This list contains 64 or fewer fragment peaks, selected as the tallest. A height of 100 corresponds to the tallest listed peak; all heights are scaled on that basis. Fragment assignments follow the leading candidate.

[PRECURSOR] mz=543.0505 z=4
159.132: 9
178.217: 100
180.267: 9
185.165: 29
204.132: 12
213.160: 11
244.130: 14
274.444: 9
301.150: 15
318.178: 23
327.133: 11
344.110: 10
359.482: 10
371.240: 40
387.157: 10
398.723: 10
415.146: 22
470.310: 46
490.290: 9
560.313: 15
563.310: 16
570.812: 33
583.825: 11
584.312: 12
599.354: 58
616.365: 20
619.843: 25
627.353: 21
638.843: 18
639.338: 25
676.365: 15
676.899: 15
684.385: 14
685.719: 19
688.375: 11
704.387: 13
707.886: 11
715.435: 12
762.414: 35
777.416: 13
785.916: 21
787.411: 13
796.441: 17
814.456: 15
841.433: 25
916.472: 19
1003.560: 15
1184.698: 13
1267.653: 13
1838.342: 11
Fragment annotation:
- 204.13: y2
- 318.18: y3
- 560.31: y4
- 688.38: y5
- 916.47: y7
- 583.83: y9++
- 704.39: y11++
- 785.92: y12++
- 371.24: b3
- 470.31: b4
- 599.35: b5
- 762.41: b6
- 1003.56: b8
- 570.81: b9++
- 627.35: b10++
- 676.90: b11++
- 301.15: y3-NH3
- 638.84: y10-H2O++
- 639.34: y10-NH3++
- 777.42: y12-NH3++
- 841.43: y13-H2O++
- 796.44: b13-H2O++
- 185.17: int(IV-CO)
- 213.16: int(IV)
Proposed sequence: RITVEYLQHIVEQK(gg)NGK
Posterior probability: 0.95
Modified residues: a diglycine remnant of ubiquitin on K14 | Molecular formula: C95H157N29O29 | Precursor mass error: +1.2 ppm | Bonds covered: 12 of 16 | Protein's organism: Homo sapiens | Observed mass: 2168.173 Da

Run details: Derived from Homo sapiens. Experimental condition: strain: HEK293T; material: cells; genotype: mysterin wild type overexpression; extract: K-ε-GG ubiquitin remnant peptide enrichment. Digestion was done with trypsin. The fragmentation method was HCD, and the measurements were made on Orbitrap Fusion Lumos.